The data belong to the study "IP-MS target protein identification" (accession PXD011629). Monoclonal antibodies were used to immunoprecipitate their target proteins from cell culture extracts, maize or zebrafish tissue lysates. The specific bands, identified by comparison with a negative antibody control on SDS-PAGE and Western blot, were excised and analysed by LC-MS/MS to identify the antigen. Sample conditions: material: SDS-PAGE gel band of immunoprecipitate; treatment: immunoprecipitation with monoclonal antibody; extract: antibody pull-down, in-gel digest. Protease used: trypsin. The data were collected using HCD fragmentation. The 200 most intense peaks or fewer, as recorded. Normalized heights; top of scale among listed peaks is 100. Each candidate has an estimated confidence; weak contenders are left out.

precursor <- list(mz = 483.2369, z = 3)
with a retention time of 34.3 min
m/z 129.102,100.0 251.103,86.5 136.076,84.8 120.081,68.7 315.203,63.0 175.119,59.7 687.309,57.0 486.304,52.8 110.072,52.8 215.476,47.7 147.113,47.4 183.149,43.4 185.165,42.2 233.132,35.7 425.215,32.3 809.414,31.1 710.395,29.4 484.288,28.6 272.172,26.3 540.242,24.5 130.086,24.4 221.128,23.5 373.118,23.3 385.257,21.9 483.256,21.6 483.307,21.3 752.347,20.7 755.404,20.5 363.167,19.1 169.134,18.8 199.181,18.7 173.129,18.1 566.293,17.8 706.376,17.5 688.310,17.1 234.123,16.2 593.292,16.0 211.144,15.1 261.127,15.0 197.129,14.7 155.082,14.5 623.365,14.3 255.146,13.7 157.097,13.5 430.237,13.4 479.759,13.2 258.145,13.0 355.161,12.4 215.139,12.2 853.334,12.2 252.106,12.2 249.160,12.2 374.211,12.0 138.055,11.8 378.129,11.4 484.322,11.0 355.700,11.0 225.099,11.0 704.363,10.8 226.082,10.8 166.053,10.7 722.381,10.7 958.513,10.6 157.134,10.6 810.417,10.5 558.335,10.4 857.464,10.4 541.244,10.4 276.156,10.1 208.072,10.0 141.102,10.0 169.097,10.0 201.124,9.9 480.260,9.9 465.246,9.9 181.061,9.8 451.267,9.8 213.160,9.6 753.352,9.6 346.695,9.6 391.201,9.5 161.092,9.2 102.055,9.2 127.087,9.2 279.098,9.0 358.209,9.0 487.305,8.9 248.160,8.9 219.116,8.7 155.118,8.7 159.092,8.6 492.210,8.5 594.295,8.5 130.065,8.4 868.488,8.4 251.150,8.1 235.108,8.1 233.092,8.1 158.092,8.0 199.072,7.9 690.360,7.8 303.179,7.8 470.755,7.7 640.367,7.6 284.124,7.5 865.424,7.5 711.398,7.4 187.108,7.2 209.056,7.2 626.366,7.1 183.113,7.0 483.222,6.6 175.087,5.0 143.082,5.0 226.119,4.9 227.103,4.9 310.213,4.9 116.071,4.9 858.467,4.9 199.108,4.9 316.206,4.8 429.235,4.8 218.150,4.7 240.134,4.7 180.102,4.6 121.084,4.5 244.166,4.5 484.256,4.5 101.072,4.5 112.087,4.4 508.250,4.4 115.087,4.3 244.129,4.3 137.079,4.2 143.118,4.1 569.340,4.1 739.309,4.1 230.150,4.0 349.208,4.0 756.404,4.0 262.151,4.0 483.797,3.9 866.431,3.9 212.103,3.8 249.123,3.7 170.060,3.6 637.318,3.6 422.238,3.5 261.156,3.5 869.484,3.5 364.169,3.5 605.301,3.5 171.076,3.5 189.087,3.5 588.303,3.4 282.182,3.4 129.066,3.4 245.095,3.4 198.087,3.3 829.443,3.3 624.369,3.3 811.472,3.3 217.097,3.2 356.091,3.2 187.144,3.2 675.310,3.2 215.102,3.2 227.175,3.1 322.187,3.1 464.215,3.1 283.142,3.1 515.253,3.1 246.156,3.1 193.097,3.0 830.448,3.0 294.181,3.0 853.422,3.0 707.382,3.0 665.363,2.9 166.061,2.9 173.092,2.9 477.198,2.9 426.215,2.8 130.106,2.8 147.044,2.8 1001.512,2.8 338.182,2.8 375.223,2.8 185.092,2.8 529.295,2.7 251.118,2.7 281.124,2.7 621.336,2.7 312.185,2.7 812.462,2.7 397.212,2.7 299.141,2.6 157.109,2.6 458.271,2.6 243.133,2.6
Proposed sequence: ENM[+15.9949]VTFSHTLPR
Assignment confidence: confident
Bond coverage: 9 of 11; Protein's organism: Homo sapiens; Measured neutral mass: 1446.689 Da; Order not shown by the fragments: E1-M3
Assigned peaks: 120.081 immonium F; 175.119 y1; 486.304 y4; 110.072 immonium H; 710.395 y6; 272.172 y2; 373.118 b3-18; 385.257 y3; 623.365 y5; 255.146 y2-17; 479.759 y8^2; 355.700 y6^2; 226.082 b2-18; 958.513 y8; 857.464 y7; 480.260 y8^2 iso1; 346.695 y6-18^2; 102.055 a1; 487.305 y4 iso1; 158.092 y1-17; 303.179 y5-18^2; 470.755 y8-18^2; 711.398 y6 iso1; 858.467 y7 iso1; 429.235 y7^2; 121.084 immonium F iso1; 112.087 immonium R-17; 624.369 y5 iso1; 529.295 y9^2; 312.185 y5^2; 157.109 y1-18